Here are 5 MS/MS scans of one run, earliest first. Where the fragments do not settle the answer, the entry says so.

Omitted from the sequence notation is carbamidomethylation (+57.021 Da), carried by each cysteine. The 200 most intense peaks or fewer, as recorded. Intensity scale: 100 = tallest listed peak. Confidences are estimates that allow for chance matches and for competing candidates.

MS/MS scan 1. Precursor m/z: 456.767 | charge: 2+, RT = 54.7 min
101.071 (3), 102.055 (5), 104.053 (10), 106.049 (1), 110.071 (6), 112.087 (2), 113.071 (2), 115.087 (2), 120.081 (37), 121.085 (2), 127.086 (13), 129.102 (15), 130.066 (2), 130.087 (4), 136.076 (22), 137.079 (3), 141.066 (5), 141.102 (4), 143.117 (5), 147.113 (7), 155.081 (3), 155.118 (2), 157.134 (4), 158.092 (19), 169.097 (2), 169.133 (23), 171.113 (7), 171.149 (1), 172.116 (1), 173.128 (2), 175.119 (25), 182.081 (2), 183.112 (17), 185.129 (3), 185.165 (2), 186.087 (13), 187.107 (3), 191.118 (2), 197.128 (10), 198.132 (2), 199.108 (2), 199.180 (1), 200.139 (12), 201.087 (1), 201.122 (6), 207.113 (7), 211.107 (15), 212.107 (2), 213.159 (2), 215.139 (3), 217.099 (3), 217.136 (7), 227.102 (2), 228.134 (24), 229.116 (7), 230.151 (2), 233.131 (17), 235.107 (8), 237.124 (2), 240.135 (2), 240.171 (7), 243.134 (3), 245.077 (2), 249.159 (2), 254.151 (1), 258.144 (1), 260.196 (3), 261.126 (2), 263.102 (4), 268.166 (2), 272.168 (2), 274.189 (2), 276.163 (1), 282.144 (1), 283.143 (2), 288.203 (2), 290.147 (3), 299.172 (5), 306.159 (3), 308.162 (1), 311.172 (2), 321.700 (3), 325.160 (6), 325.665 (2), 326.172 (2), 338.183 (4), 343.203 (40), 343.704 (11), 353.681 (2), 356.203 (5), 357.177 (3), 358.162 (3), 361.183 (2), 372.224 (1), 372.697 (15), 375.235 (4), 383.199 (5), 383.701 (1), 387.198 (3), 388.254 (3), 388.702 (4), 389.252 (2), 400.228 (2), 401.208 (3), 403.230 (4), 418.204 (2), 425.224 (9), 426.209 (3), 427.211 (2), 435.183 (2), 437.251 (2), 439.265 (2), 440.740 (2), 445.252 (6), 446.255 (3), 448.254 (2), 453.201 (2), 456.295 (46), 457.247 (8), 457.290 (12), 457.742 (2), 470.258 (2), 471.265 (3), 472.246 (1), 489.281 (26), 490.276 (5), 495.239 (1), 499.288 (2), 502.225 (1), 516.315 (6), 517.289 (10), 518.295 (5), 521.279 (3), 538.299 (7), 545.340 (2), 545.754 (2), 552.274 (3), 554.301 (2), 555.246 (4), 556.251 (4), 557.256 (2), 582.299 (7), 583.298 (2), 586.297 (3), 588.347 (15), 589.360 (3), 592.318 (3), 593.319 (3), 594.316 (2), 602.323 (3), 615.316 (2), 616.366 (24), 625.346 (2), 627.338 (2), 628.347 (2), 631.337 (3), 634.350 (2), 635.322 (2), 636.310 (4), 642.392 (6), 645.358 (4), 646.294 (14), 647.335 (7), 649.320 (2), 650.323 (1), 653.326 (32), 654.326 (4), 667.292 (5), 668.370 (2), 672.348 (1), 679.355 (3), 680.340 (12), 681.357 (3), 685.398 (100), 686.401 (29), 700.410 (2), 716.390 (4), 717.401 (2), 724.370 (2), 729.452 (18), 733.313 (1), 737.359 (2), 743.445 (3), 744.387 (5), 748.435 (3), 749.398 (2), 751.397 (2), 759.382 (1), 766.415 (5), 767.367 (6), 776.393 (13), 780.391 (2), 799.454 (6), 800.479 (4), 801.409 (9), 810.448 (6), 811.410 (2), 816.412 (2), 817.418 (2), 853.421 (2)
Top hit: LNPVNSLR
Estimated confidence: fairly confident, 95%
Cleavages seen: 7 of 7 | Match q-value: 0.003 | Residues the ladder does not order: none
Peak labels: 112.087 is imm(R-NH3), 158.092 is y1-NH3, 175.119 is y1, 200.139 is a2, 211.107 is b2-NH3, 228.134 is b2, 288.203 is y2, 308.162 is b3-NH3, 311.172 is NPV internal, 343.203 is y6(2+), 343.704 is y6(2+) iso1, 375.235 is y3, 400.228 is y7(2+), 448.254 is precursor-NH3(2+), 471.265 is y4-H2O, 472.246 is y4-NH3, 489.281 is y4, 538.299 is b5, 588.347 is y5, 668.370 is y6-NH3, 685.398 is y6, 686.401 is y6 iso1
Probably co-isolated: LGPEEITR (2+), giving 171.113 is b2, 268.166 is b3, 389.252 is y3, 518.295 is y4, 647.335 is y5, 744.387 is y6, 801.409 is y7

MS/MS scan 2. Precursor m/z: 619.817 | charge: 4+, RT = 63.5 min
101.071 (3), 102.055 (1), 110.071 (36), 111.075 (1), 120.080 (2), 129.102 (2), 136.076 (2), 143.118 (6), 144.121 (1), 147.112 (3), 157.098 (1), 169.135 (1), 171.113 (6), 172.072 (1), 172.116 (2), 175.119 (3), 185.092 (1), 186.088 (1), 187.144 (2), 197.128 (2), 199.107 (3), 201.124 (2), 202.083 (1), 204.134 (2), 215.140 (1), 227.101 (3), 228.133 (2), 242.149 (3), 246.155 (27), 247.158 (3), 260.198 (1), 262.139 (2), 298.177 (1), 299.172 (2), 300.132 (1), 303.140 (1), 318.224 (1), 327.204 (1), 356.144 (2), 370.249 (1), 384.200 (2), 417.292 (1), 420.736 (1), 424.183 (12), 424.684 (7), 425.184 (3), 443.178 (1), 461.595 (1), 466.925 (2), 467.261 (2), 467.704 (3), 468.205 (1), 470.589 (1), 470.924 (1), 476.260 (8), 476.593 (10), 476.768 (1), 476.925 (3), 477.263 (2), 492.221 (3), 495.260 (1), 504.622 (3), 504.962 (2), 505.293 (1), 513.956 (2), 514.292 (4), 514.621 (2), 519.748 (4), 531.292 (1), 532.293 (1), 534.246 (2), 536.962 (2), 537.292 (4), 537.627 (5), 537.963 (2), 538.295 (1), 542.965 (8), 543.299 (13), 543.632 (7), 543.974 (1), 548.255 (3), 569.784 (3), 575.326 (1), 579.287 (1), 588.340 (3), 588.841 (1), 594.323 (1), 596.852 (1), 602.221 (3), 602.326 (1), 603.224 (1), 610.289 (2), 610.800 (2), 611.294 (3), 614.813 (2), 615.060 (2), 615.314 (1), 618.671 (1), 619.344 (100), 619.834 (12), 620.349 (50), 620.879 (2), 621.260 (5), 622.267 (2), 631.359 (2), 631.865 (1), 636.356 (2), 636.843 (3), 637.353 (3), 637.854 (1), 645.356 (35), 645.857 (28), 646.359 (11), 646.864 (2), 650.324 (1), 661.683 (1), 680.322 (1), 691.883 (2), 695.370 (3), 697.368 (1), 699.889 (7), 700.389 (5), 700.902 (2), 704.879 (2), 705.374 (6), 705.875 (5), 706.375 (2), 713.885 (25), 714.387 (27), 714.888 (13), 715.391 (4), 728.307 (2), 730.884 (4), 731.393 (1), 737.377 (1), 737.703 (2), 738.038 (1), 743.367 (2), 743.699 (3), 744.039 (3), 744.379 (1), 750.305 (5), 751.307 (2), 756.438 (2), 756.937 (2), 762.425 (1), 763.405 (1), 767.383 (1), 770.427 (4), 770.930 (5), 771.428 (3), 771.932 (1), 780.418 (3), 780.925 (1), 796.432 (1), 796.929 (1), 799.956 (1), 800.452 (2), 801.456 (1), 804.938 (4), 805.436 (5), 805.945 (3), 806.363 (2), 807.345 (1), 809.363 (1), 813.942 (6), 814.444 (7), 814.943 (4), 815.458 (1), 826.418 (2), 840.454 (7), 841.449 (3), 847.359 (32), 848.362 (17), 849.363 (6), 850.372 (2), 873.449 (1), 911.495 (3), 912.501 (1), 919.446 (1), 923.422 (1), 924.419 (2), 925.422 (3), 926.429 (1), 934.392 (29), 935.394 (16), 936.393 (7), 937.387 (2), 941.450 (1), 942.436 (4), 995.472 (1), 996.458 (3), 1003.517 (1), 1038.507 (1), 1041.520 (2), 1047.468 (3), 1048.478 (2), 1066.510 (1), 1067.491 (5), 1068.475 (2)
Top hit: not identified
Some peaks fit a peptide that may have been co-isolated: QNDRPRPVVLNHLSPEEMDAR (4+), giving 175.119 is y1, 246.155 is y2, 492.221 is y4, 611.294 is b5, 750.305 is y6, 847.359 is y7, 934.392 is y8

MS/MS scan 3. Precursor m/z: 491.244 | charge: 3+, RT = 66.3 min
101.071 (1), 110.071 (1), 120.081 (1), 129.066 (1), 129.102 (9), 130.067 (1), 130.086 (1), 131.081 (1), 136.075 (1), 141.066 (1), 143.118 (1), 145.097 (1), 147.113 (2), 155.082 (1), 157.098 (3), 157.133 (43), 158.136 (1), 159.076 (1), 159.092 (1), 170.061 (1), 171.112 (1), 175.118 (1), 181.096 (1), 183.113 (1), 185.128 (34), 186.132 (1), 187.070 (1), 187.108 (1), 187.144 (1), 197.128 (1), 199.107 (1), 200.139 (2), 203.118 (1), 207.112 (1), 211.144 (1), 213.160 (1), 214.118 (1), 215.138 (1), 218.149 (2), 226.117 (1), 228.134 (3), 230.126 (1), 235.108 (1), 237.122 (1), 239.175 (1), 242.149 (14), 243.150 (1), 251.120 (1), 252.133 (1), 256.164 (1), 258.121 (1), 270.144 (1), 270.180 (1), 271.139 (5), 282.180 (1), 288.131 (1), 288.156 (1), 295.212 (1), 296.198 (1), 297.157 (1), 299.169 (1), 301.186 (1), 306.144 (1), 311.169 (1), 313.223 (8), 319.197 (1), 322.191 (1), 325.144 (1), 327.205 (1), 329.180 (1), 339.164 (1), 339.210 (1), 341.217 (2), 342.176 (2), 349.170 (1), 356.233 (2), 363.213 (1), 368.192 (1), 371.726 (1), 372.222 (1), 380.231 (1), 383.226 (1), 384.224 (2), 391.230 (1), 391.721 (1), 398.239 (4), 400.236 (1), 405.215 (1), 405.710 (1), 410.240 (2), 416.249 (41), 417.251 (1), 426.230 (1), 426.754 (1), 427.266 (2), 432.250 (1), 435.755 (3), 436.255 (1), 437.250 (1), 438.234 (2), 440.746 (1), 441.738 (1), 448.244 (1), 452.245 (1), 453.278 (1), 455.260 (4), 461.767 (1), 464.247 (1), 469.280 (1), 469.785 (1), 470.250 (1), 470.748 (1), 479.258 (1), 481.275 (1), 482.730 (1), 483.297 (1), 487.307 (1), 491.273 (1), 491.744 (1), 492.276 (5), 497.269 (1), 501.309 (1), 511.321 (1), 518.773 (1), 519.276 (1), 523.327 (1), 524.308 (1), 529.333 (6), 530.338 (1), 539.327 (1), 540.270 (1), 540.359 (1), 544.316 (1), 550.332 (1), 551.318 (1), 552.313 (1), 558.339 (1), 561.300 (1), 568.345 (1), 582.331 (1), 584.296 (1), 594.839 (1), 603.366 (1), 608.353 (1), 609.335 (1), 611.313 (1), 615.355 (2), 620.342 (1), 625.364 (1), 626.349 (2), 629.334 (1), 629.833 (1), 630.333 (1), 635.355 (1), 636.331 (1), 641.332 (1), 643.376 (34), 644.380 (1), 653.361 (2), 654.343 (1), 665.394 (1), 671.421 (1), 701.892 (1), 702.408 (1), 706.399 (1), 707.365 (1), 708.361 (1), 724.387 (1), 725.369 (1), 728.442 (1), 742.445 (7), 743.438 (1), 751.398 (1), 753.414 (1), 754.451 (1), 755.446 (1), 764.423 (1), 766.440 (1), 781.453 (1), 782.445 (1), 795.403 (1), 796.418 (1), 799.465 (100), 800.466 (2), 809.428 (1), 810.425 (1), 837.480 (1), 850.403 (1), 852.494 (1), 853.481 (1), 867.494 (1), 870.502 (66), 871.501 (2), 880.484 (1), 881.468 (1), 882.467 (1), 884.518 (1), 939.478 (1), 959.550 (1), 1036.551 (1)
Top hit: [+42.0106]-M[+15.9949]RVSCHNIPTAK
Estimated confidence: confident, 98%
Cleavages seen: 6 of 11 | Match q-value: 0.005 | From protein: SRCR domain-containing protein (CHLRE_04g214504v5, A0A2K3DTT7) | Protein positions: 1-12 | Residues the ladder does not order: M1-H6
Peak labels: 110.071 is imm(H), 129.102 is y1-H2O, 130.086 is y1-NH3, 147.113 is y1, 200.139 is y2-H2O, 218.149 is y2, 252.133 is PTA-H2O internal, 256.164 is y5-H2O(2+), 270.144 is PTA internal, 301.186 is y3-H2O, 319.197 is y3, 322.191 is y6(2+), 383.226 is IPTA internal, 398.239 is y4-H2O, 416.249 is y4, 417.251 is y4 iso1, 511.321 is y5-H2O, 529.333 is y5, 530.338 is y5 iso1, 625.364 is y6-H2O, 626.349 is y6-NH3, 643.376 is y6, 644.380 is y6 iso1

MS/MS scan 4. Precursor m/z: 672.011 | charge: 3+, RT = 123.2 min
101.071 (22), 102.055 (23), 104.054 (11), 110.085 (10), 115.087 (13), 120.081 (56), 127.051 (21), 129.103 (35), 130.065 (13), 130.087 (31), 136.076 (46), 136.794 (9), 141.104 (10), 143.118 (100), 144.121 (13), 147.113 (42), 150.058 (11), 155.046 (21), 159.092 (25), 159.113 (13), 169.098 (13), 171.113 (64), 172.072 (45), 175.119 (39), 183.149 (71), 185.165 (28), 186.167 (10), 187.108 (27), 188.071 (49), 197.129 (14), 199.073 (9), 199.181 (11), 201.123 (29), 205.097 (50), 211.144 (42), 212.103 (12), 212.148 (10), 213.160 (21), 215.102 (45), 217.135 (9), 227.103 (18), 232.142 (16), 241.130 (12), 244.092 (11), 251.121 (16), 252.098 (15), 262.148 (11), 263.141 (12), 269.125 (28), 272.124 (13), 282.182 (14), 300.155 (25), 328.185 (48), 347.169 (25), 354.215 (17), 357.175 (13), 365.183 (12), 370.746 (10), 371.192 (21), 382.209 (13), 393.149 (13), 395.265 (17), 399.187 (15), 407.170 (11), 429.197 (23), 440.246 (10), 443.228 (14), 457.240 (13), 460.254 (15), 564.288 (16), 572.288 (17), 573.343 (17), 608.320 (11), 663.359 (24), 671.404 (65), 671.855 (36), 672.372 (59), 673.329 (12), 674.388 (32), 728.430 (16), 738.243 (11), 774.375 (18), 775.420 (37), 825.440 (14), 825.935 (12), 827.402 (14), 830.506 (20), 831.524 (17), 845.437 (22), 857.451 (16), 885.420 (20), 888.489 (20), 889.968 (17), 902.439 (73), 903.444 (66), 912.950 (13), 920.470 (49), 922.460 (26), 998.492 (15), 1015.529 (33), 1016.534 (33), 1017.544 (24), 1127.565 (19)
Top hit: unidentified

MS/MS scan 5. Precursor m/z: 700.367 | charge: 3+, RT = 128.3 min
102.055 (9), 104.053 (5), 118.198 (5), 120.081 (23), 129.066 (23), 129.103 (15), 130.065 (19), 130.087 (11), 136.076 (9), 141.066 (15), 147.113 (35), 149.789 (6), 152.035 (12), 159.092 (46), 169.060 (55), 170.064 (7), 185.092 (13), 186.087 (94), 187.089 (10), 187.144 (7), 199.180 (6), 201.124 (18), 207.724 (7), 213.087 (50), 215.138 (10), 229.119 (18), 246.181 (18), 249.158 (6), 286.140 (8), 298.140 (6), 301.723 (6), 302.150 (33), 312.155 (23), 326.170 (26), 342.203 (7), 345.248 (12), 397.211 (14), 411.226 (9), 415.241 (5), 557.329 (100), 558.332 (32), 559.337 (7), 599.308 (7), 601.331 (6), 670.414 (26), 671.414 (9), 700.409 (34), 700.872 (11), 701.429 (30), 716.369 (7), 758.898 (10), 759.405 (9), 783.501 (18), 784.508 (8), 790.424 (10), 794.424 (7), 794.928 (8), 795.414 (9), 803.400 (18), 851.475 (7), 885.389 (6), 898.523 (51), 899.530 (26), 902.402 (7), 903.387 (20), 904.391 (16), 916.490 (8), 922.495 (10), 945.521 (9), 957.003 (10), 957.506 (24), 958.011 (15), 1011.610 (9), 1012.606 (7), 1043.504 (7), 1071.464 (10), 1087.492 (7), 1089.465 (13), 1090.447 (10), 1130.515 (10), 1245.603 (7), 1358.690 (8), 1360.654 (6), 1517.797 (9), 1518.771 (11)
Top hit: not identified

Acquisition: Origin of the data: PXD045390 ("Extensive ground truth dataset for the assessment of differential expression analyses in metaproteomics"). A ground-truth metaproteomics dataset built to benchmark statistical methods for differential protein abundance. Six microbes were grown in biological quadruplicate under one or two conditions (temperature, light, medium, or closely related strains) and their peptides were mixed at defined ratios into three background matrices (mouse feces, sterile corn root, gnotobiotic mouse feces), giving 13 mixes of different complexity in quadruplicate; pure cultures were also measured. FASP (pure cultures, matrix 1) or S-Trap (matrices 2, 3) lysis and tryptic digestion, C18 desalting; peptides mixed at defined ratios; 1 µg on 75 cm C18 nanoLC, 140 min gradient, Orbitrap Exploris 480 DDA top15. Proteins were digested with trypsin. Peptides were fragmented with HCD and the spectra were recorded on Orbitrap Exploris 480.